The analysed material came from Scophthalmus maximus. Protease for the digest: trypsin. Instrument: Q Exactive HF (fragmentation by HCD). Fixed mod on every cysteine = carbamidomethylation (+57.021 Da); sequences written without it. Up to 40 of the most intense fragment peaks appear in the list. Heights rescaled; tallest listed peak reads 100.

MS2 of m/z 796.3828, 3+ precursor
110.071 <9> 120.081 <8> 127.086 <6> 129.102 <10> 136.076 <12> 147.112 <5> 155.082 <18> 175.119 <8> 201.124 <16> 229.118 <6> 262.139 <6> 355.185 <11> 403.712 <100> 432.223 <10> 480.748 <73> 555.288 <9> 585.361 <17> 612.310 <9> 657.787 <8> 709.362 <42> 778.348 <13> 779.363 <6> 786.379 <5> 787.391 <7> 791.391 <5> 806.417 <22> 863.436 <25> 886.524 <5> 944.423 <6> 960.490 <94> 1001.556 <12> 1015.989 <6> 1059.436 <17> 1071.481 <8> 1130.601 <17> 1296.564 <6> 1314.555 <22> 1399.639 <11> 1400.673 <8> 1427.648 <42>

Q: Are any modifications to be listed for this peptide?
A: Negative.

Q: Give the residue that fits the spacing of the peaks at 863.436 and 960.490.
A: gap=97.054; residue=proline (P); residue mass=97.053

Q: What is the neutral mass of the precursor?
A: Result 2386.127 Da; calc: (m/z − 1.00728) × 3.

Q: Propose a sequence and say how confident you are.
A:
1. DLQSFSEHDPTGLPGPPGPPGER - 99%

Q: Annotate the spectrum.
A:
110.071 immonium H
120.081 immonium F
127.086 internal-PG-28
155.082 internal-PG
175.119 y1
201.124 a2
229.118 b2
355.185 y7(2+)
403.712 y8(2+)
432.223 y9(2+)
480.748 y10(2+)
555.288 y5
612.310 y6
657.787 b12(2+)
709.362 y7
806.417 y8
863.436 y9
960.490 y10
1015.989 y20(2+)
1059.436 b9
1130.601 y12
1314.555 b12
1427.648 b13

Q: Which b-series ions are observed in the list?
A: b2, b9, b12 and b13.

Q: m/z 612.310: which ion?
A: The signal at m/z 612.310 corresponds to y6, namely the last 6 residues (GPPGER), charge 1+.

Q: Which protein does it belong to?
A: Putative EMILIN-1-like (SMAX5B_007981, A0A2U9BAV3), residues 952 to 974; the same sequence is also encoded elsewhere (other genes: 2).

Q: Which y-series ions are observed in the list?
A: y1, y5, y6, y7, y8, y9, y10, y12 and y20.